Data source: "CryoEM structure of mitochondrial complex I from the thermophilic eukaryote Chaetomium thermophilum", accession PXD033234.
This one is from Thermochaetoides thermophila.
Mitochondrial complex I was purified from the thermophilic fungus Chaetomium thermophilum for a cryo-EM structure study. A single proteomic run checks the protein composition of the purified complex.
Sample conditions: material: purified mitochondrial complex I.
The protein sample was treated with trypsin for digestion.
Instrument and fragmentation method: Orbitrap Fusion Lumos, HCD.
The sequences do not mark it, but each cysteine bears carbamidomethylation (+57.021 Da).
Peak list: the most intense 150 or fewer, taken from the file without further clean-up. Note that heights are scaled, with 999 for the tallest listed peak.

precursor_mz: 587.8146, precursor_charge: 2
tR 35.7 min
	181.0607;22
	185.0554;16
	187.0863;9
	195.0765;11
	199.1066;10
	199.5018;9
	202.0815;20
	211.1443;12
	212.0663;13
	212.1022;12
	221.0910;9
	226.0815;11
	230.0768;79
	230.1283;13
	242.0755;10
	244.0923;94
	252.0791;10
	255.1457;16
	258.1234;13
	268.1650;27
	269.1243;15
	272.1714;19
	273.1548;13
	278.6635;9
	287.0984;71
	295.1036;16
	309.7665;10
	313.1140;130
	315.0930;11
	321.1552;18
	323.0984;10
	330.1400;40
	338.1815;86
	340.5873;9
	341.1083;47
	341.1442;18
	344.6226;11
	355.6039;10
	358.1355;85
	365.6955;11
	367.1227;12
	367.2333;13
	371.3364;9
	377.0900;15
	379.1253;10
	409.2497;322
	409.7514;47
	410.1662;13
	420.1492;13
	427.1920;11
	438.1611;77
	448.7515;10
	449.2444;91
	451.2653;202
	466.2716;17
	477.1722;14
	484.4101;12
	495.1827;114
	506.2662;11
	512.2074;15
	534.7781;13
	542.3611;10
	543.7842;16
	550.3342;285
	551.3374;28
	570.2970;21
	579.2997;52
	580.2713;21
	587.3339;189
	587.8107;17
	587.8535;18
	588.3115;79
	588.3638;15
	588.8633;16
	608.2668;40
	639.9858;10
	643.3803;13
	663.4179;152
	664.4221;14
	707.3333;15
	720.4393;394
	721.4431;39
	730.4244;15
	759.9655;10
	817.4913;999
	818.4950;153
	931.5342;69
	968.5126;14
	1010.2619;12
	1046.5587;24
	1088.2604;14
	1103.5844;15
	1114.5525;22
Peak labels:
- 338.1815: y2 +YR
- 451.2653: y3 +L
- 550.3342: y4 +V
- 663.4179: y5 +L
- 720.4393: y6 +G
- 817.4913: y7 +P
- 409.2497: y7²⁺
- 931.5342: y8 +N
- 466.2716: y8²⁺
- 1046.5587: y9 +D
- 1103.5844: y10 +G
- 244.0923: b3 +AGD
- 358.1355: b4 +N
- 512.2074: b6 +PG
- 321.1552: y2-NH3
- 543.7842: y10-NH3²⁺
- 226.0815: b3-H2O
- 341.1083: b4-NH3
- 438.1611: b5-NH3
- 495.1827: b6-NH3
- 608.2668: b7-NH3
- 707.3333: b8-NH3
- 330.1400: a4
- 579.2997: precursor-NH3²⁺
- 587.8107: precursor²⁺
- 202.0815: int(DN-CO)
- 212.1022: int(NP)
- 230.0768: int(DN)
- 268.1650: int(PGL)
- 269.1243: int(NPG)
- 287.0984: int(GDN)
- 367.2333: int(PGLV)
- 643.3803: int(PGLVLY)
- 409.7514: y7²⁺ M+1
- 551.3374: y4 M+1
- 664.4221: y5 M+1
- 721.4431: y6 M+1
- 818.4950: y7 M+1
Sequences that fit:
1. AGDNPGLVLYR [high]
Mods: none
Matched intensity: 76%
Protein: Mitochondrial exoribonuclease II-like protein (CTHT_0059740, G0SEU5)
Protein positions: 804-814
Neutral mass: 1173.615 Da
Residues whose order the peaks leave open: Y10-R11